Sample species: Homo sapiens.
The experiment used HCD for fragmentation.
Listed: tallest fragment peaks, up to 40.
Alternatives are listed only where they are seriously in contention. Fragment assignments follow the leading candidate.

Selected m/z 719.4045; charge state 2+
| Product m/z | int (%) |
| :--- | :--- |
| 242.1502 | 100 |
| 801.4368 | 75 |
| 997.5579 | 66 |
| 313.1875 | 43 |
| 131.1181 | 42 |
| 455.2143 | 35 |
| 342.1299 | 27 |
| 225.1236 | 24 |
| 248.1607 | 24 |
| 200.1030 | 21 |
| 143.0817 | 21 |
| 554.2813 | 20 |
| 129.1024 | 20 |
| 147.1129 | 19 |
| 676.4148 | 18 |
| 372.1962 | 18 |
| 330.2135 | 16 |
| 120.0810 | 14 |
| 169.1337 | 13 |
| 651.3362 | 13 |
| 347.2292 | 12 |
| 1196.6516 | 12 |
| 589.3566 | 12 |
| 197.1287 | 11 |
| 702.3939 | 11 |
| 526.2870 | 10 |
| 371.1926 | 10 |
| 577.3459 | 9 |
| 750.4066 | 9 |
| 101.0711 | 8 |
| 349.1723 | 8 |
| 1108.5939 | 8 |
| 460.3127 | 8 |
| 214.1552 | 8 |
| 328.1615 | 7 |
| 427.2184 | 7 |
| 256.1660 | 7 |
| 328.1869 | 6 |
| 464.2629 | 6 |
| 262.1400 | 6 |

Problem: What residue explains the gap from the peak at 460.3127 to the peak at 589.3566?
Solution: It works out to 129.0439, which fits glutamate (E) (residue mass 129.0426).

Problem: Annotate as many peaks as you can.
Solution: 147.1129 is y1, 248.1607 is y2, 347.2292 is y3, 460.3127 is y4, 589.3566 is y5, 801.4368 is y7, 997.5579 is y9, 1196.6516 is y11, 242.1502 is b2, 313.1875 is b3, 129.1024 is y1-H2O, 1108.5939 is y10-NH3, 225.1236 is b2-NH3, 214.1552 is a2, 169.1337 is int. PV-CO, 197.1287 is int. PV, 200.1030 is int. QA, 328.1615 is int. QAQ, 342.1299 is int. PDE, 455.2143 is int. PDEL, 554.2813 is int. PDELV, 651.3362 is int. PVPDEL, 101.0711 is immonium Q

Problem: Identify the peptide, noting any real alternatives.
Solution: LQAQPVPDELVTK (99%)

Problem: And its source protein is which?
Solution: Ankyrin-1 (ANK1, P16157), residues 1108 to 1120.